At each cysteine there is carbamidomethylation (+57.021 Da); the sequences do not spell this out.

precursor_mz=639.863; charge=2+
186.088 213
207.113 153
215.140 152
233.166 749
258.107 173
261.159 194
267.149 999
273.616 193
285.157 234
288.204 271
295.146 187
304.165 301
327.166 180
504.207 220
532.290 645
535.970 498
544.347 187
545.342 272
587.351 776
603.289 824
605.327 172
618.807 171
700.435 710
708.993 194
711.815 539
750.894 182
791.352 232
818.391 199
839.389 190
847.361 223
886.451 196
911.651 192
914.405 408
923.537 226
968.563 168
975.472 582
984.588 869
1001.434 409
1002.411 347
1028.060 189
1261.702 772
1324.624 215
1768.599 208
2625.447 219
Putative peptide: FFGQVLPTAK[Carbamyl]K - 30%; else FFGQVLPTAKK[Carbamyl] - 10%; else other - 60%
Peaks accounted for under the best match:
y5 587.351
y6 700.435
y9 984.588
b2 295.146
a2 267.149
int(GQV) 285.157

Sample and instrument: The specimen is from Pseudomonas aeruginosa BWHPSA046. Recorded for this sample: strain: PAO1; material: total cell lysate; extract: streptavidin enrichment of desthiobiotin-clicked proteins. The protease used was trypsin. The instrument in this experiment was Q Exactive Plus. Multiply charged fragments may be listed at their singly charged m/z, since the data were charge-deconvoluted.